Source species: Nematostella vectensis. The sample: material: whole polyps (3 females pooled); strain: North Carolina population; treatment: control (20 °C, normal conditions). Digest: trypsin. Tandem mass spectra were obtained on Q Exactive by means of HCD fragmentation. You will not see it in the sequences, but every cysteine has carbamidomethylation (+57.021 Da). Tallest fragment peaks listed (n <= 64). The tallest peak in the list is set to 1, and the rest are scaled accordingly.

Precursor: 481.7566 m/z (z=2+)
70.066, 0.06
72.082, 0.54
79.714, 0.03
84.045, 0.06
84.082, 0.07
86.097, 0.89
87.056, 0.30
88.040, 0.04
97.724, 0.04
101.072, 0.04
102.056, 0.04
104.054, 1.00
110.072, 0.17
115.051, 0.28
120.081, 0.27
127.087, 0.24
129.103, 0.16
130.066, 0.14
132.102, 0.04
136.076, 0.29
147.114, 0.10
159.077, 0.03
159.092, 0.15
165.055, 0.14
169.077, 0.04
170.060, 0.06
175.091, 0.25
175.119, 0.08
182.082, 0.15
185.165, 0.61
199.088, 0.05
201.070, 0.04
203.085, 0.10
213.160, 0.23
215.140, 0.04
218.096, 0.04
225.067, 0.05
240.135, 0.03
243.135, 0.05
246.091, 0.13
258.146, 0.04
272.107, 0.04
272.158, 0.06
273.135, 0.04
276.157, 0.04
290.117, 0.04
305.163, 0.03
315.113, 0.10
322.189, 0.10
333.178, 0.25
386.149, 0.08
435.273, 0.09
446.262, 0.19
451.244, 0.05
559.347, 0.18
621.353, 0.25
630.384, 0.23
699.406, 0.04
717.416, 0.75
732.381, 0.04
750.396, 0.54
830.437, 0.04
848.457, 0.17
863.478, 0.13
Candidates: {"[Carbamyl]-AMSALLGEK": "fair, 80%"}
Neutral mass: 961.499 Da
Ions assigned: 84.045 [Imm-E-H2O]; 84.082 [Imm-K-NH3]; 86.097 [Imm-L/I]; 87.056 [a1]; 102.056 [Imm-E]; 104.054 [Imm-M]; 115.051 [b1]; 129.103 [y1-H2O]; 147.114 [y1]; 159.077 [SA internal]; 218.096 [a2]; 246.091 [b2]; 258.146 [y2-H2O]; 272.107 [MSA-H2O internal]; 276.157 [y2]; 290.117 [MSA internal]; 315.113 [b3-H2O]; 333.178 [y3]; 386.149 [b4-H2O]; 446.262 [y4]; 559.347 [y5]; 630.384 [y6]; 699.406 [y7-H2O]; 717.416 [y7]; 848.457 [y8]